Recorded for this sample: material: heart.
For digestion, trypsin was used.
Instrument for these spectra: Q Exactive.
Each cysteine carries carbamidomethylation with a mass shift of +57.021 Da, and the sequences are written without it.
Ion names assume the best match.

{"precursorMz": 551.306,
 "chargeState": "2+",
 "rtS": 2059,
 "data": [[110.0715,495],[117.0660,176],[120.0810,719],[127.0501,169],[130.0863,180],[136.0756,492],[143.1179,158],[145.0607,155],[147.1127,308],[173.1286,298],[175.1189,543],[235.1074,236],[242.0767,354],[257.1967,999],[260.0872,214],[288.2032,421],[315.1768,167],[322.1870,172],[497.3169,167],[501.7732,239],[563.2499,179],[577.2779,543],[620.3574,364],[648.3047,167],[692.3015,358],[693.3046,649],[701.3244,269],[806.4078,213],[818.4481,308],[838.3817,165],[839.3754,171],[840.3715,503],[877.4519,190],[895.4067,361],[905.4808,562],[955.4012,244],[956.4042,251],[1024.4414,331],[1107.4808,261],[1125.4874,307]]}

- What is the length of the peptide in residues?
  Residues: 10.

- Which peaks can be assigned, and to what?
  130.09 y1-NH3, 136.08 immonium Y, 147.11 y1, 497.32 y4, 501.77 y9^2, 818.45 y7, 905.48 y8

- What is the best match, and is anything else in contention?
  VPSTGYPRPK, probability 99%

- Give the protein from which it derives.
  Titin (Ttn, A2ASS6), residues 15205 to 15214.

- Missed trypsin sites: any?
  No missed cleavages.

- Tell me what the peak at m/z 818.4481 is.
  The signal at m/z 818.4481 is annotated y7: the last 7 residues (TGYPRPK), charge 1+.

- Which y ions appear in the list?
  y1, y4, y7, y8 and y9.